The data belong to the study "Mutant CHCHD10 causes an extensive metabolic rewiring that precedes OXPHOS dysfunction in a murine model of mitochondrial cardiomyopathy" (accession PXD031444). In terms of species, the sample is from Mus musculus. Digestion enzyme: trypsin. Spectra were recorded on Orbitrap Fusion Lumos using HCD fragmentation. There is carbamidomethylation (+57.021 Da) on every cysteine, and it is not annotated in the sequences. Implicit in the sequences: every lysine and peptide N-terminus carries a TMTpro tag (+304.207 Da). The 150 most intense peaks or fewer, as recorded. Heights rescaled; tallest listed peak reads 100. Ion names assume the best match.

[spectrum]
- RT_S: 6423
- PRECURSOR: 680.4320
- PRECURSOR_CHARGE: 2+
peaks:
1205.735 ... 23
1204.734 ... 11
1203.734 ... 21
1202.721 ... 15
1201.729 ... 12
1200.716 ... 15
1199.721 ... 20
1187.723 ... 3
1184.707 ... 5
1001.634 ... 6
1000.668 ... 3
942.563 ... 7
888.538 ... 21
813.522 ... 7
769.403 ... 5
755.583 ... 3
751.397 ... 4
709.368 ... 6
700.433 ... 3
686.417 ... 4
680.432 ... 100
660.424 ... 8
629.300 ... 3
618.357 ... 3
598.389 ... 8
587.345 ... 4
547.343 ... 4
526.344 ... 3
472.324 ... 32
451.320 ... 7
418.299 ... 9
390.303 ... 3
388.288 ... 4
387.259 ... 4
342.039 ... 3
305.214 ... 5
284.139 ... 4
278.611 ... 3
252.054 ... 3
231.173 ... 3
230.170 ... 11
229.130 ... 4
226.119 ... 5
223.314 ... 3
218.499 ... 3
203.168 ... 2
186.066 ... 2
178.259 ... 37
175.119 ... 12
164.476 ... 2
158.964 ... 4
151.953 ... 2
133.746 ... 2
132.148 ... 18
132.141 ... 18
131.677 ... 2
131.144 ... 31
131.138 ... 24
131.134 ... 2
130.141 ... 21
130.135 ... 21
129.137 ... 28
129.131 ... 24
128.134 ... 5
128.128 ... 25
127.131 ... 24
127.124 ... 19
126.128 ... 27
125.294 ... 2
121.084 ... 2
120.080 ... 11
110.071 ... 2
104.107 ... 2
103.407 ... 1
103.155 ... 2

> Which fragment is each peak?
680.432: precursor²⁺
472.324: y4
131.144: reporter ion
129.137: reporter ion
126.128: reporter ion
128.128: reporter ion
131.138: reporter ion
127.131: reporter ion
129.131: reporter ion
888.538: b5
130.135: reporter ion
130.141: reporter ion
127.124: reporter ion
132.141: reporter ion
132.148: reporter ion
175.119: y1
418.299: b1
660.424: b3
813.522: y7
942.563: y8
1001.634: b6
305.214: intact tag
128.134: reporter ion
547.343: b2
229.130: y2-NH3
587.345: y5
390.303: a1
700.433: y6
131.134: reporter ion

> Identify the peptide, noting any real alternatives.
LELIDLLAR
How sure: near certain, 99%
Not ruled out: n/a

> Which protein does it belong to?
Protein furry homolog (Fry, E9Q8I9), residues 623 to 631.

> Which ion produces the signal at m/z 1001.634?
The peak at m/z 1001.634 is assigned to b6, which represents the first 6 residues (LELIDL), charge 1+.

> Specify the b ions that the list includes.
b1, b2, b3, b5 and b6.